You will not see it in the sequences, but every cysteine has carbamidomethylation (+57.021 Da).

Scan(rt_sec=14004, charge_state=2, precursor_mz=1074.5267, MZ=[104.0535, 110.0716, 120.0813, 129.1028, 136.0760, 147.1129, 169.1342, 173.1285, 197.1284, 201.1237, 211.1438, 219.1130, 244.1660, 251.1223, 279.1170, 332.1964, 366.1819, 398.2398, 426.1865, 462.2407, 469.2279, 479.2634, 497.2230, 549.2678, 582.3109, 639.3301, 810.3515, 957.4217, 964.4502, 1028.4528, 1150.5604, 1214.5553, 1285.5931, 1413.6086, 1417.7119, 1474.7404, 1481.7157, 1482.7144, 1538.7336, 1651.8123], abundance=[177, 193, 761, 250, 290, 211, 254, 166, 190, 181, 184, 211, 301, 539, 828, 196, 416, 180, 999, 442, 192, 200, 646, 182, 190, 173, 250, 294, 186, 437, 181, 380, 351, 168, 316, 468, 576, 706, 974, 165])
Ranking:
  MFFALGPVASVAFCTSPM(+15.99)AK 99%
Modified residues: oxidation on M18 | Elemental formula: C98H150N22O26S3 | Calculated mass: 2147.0254 Da | Explained intensity: 87% | Cleavages seen: 13 of 19 | Protein's organism: Homo sapiens | Neutral mass: 2147.039 Da | Residues whose order the peaks leave open: M1-F2, P7-V8, S10-V11, C14-T15, P17-A19
Peak annotations:
m/z 104.05: M immonium
m/z 120.08: F immonium
m/z 129.10: y(1)-18
m/z 147.11: y(1)
m/z 169.13: int(PV-28)
m/z 197.13: int(PV)
m/z 201.12: y(2)-17
m/z 219.11: int(FA)
m/z 251.12: a(2)
m/z 279.12: b(2)
m/z 332.20: int(FAL)
m/z 366.18: int(FFA)
m/z 398.24: y(4)-64
m/z 426.19: b(3)
m/z 462.24: y(4)
m/z 469.23: a(4)
m/z 479.26: int(FFAL)
m/z 497.22: b(4)
m/z 549.27: y(5)
m/z 810.35: y(7)
m/z 957.42: y(8)
m/z 1028.45: y(9)
m/z 1150.56: y(11)-64
m/z 1214.56: y(11)
m/z 1285.59: y(12)
m/z 1417.71: y(14)-64
m/z 1474.74: y(15)-64
m/z 1481.72: y(14)
m/z 1482.71: y(14) 13C
m/z 1538.73: y(15)
m/z 1651.81: y(16)

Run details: Species sampled: Homo sapiens. The peptides result from digestion with trypsin. The fragmentation method was HCD.